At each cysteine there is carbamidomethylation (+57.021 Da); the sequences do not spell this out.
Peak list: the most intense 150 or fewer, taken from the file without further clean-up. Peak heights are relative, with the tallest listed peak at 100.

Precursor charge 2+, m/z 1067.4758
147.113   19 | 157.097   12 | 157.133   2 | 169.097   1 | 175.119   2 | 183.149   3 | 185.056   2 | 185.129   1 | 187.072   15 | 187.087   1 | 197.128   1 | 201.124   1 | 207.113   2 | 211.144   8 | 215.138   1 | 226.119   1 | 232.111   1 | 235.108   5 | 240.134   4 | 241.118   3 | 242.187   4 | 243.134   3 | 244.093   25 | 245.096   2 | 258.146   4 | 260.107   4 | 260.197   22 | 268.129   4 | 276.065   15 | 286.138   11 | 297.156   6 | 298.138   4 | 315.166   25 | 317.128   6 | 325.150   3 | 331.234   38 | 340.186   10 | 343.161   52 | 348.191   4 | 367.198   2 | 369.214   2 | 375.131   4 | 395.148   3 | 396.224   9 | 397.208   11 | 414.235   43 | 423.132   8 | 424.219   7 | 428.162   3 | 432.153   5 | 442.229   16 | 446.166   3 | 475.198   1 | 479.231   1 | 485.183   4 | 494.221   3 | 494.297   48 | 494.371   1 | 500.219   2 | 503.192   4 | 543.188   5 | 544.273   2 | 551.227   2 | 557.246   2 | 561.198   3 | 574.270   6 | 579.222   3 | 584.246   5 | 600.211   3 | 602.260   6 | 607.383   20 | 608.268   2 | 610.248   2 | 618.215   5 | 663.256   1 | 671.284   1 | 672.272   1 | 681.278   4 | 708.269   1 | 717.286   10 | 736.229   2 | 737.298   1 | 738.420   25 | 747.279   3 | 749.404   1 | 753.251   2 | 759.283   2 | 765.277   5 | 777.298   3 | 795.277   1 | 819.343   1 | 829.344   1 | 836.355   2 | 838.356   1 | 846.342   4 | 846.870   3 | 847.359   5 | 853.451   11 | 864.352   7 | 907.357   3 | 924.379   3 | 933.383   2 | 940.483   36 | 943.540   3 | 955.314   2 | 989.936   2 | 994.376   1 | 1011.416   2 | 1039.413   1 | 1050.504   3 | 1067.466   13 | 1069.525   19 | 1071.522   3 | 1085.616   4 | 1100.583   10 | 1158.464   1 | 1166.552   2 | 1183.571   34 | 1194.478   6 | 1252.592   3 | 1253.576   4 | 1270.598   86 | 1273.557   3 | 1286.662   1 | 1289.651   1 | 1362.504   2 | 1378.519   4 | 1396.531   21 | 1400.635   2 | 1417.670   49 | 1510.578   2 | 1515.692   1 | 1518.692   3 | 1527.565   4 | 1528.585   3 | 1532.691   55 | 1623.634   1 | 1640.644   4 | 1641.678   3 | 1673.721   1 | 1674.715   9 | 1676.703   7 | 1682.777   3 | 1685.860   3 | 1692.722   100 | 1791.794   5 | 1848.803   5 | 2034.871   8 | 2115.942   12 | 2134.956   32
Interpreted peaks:
147.113	y1 +K
260.197	y2 +L
331.234	y3 +A
494.297	y4 +Y
607.383	y5 +L
738.420	y6 +M
853.451	y7 +D
940.483	y8 +S
1069.525	y9 +E
1183.571	y10 +N
1270.598	y11 +S
1417.670	y12 +F
1532.691	y13 +D
1692.722	y14 +C
846.870	y14++
1791.794	y15 +V
1848.803	y16 +G
2034.871	y18 +GE
157.097	b2 +VG
286.138	b3 +E
343.161	b4 +G
442.229	b5 +V
602.260	b6 +C
717.286	b7 +D
864.352	b8 +F
1194.478	b11 +SNE
1396.531	b13 +SD
1527.565	b14 +M
1640.644	b15 +L
242.187	y2-H2O
1166.552	y10-NH3
1252.592	y11-H2O
1253.576	y11-NH3
1400.635	y12-NH3
1674.715	y14-H2O
838.356	y14-NH3++
268.129	b3-H2O
325.150	b4-H2O
424.219	b5-H2O
584.246	b6-H2O
846.342	b8-H2O
933.383	b9-H2O
1378.519	b13-H2O
1623.634	b15-NH3
258.146	a3
315.166	a4
414.235	a5
836.355	a8
157.133	int(AL-CO)
185.129	int(AL)
187.072	int(GE)
207.113	int(FS-CO)
232.111	int(VC-CO)
235.108	int(FS)
244.093	int(NE)
260.107	int(VC)
276.065	int(CD)
317.128	int(GVC)
348.191	int(LYA)
375.131	int(VCD)
423.132	int(CDF)
432.153	int(GVCD)
479.231	int(MLYA)
245.096	int(NE) isotope
Proposed peptide: VGEGVCDFSNESDMLYALK
ID confidence: 0.99
Modifications: only the fixed ones
Molecular formula: C91H140N22O33S2
Calculated monoisotopic mass: 2132.9395 Da
Precursor mass error: -1.1 ppm
Share of listed intensity explained: 76%
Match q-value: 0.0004
From protein: RRM domain-containing protein (NEMVEDRAFT_v1g85456, A7RL13)
Taxon: Nematostella vectensis
Order not fixed by the main ion series: none

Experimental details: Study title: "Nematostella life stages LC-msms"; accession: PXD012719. Taxon: Nematostella vectensis. The protease used was trypsin. The instrument used was Q Exactive. Multiply charged fragments may be listed at their singly charged m/z, since the data were charge-deconvoluted.